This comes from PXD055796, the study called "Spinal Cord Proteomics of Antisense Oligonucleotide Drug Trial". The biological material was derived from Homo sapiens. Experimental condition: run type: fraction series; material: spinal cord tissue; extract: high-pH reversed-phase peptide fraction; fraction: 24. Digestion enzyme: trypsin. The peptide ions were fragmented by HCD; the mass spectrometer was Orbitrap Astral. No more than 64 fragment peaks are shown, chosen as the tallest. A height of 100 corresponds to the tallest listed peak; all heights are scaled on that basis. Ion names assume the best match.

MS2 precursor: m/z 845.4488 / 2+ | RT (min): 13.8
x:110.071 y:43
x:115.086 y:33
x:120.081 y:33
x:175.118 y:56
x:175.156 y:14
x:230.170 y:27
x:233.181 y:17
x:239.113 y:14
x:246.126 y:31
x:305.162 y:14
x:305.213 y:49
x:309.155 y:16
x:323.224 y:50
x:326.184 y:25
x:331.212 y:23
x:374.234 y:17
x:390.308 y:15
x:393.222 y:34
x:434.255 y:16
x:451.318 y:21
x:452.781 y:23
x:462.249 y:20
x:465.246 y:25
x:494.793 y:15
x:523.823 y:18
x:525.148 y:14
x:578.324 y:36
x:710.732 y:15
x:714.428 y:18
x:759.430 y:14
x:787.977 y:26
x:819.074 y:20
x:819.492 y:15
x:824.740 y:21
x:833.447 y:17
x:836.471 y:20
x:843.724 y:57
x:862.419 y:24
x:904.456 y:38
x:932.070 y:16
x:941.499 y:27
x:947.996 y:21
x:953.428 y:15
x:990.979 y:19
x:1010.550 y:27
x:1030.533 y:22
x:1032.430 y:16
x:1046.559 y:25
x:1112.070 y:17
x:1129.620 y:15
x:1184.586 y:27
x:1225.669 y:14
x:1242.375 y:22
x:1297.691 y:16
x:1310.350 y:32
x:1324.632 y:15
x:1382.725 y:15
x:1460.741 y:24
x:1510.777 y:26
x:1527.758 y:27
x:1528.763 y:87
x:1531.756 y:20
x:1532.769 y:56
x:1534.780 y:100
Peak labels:
mz,ion
175.118,y1+
305.213,cleaved tag
578.324,b2+
393.222,y3+
120.081,immonium F
941.499,b5+
465.246,b1+
1297.691,b8+
305.162,y2-NH3+
1225.669,y10+
Best match: [TMTpro]-C[Carbamidomethyl]LYSLINEAFR (98%)
Mods: a TMTpro tag on the N-terminus and carbamidomethylation on C1
Chemical formula: C70[13C]7H121N17[15N]2O21S
Mass error: -3.0 ppm
Backbone bonds with an ion: 5 of 10
Protein match: Peroxisomal bifunctional enzyme (EHHADH, Q08426)
Residues: 623-633
Protein's organism: Homo sapiens
Precursor neutral mass: 1688.883 Da
Stretches of unproven order: Y3-L5, I6-E8, A9-F10